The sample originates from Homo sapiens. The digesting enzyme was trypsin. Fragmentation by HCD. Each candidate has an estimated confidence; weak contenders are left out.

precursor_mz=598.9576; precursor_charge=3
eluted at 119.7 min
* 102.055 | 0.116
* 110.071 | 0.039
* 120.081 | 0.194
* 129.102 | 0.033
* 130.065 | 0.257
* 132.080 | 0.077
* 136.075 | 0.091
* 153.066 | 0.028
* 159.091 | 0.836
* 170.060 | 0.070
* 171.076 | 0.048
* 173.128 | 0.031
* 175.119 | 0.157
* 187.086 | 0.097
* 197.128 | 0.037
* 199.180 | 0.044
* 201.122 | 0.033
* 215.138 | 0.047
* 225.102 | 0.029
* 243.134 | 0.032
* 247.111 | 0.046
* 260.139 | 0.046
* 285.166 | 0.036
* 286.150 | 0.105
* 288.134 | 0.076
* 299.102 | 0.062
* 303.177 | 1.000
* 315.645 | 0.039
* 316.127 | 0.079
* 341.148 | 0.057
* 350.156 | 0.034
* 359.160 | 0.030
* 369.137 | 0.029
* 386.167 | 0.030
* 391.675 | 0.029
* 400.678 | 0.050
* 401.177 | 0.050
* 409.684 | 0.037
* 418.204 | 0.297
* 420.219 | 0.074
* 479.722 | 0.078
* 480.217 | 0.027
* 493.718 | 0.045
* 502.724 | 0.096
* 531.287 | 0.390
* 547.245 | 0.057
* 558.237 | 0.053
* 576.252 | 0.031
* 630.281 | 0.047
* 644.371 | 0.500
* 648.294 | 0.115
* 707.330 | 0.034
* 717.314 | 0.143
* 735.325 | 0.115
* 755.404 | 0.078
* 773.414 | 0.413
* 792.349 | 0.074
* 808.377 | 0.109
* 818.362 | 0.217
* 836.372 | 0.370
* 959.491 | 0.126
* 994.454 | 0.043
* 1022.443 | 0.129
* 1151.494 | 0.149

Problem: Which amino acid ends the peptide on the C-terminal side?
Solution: R = arginine.

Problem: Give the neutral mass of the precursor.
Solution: With 1.00728 as the proton mass, (m/z − 1.00728) × 3 = 1793.851 Da.

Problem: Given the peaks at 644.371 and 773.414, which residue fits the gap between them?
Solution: A gap of 129.043 fits glutamate (E), residue mass 129.043.

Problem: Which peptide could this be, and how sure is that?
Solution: DRSSTTSTWELLDQR
How sure: 0.99
Runners-up: -

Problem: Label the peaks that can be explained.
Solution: y2 = 303.177, Imm-W = 159.091, y5 = 644.371, y6 = 773.414, y4 = 531.287, b8 = 836.372, y3 = 418.204, b8-H2O = 818.362, y1 = 175.119, b10 = 1151.494, b7-H2O = 717.314, b9 = 1022.443, y7 = 959.491, Imm-E = 102.055, b6 = 648.294, b7 = 735.325, a8 = 808.377, y2-NH3 = 286.150, b9-H2O^2 = 502.724, int WE = 316.127, y6-H2O = 755.404, int TW = 288.134, b5 = 547.245, y3-NH3 = 401.177, b6-H2O = 630.281, int EL-CO = 215.138, int TW-CO = 260.139, a9 = 994.454, b6-H2O^2 = 315.645, b8-H2O^2 = 409.684, y2-H2O = 285.166, a7 = 707.330, int EL = 243.134, b10^2 = 576.252, b7-H2O^2 = 359.160

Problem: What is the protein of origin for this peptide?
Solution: Probable cysteine--tRNA ligase, mitochondrial (CARS2, Q9HA77), residues 542 to 556.